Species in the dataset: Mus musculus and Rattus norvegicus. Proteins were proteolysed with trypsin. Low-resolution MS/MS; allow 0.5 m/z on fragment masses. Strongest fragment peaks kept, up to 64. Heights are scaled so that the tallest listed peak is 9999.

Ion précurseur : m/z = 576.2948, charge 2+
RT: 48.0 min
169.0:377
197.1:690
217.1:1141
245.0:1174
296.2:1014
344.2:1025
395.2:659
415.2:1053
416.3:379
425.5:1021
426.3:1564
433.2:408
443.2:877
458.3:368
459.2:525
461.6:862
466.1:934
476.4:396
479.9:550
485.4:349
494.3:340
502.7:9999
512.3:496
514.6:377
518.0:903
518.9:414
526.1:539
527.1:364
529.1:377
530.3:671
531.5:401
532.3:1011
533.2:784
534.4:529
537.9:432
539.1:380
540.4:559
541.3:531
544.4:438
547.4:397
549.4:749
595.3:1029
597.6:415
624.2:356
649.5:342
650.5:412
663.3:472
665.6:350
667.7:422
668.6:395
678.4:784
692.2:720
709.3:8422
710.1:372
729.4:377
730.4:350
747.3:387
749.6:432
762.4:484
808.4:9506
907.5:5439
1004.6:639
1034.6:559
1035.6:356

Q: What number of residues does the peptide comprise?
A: It has 10 residues.

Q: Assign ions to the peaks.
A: 395.2: y3, 466.1: y4, 595.3: y5, 709.3: y6, 808.4: y7, 907.5: y8, 1004.6: y9, 502.7: y9²⁺, 245.0: b2, 344.2: b3, 443.2: b4, 217.1: a2, 415.2: a4, 729.4: a7

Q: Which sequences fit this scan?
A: FPVVNT[+27.9949]AYGR, 90%

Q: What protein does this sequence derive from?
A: Neuroligin-2 (Nlgn2, Q69ZK9, Mus musculus), residues 41 to 50 (shared; other genes: 1).

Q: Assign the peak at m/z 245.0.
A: The identity of the m/z 245.0 peak is b2: the first 2 residues (FP), charge 1+.

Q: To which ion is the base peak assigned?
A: The peak at m/z 502.7 belongs to y9²⁺, i.e. the last 9 residues (PVVNTAYGR), charge 2+.